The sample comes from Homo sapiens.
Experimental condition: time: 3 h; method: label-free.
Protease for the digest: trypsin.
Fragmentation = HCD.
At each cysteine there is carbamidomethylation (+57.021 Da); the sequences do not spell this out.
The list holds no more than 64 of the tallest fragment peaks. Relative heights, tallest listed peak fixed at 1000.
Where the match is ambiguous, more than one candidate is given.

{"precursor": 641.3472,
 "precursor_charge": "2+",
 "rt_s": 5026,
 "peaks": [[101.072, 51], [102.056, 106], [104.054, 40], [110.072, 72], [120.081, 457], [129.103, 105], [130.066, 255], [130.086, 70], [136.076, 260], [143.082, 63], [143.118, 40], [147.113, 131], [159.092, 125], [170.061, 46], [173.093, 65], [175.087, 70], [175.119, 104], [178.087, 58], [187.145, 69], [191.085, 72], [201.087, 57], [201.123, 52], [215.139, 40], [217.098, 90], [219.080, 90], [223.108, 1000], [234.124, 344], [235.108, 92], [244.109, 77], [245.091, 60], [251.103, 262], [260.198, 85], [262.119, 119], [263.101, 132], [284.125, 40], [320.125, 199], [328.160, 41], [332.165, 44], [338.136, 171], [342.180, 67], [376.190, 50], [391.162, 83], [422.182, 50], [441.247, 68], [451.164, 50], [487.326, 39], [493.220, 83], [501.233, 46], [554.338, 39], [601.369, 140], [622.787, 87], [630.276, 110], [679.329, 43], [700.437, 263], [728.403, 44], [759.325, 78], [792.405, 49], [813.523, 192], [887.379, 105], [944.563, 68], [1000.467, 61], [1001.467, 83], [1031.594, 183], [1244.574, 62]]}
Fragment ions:
- 147.113: y1 +K
- 260.198: y2 +L
- 487.326: y4 +NL
- 601.369: y5 +N
- 700.437: y6 +V
- 813.523: y7 +I
- 944.563: y8 +M
- 1031.594: y9 +S
- 251.103: b2 +SY
- 338.136: b3 +S
- 129.103: y1-H2O
- 130.086: y1-NH3
- 320.125: b3-H2O
- 451.164: b4-H2O
- 223.108: a2
- 191.085: int(SM-CO)
- 219.080: int(SM)
- 332.165: int(SMI)
- 342.180: int(NNL)
- 441.247: int(IVNN)
- 104.054: imm. M
- 136.076: imm. Y
Candidates, best first:
1. SYSMIVNNLLK [99%]
Modified residues: none | Monoisotopic mass: 1280.6799 Da | Backbone bonds with an ion: 8 of 10 | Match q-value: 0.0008 | Taxon: Homo sapiens | Stretches of unproven order: S1-Y2, N8-L9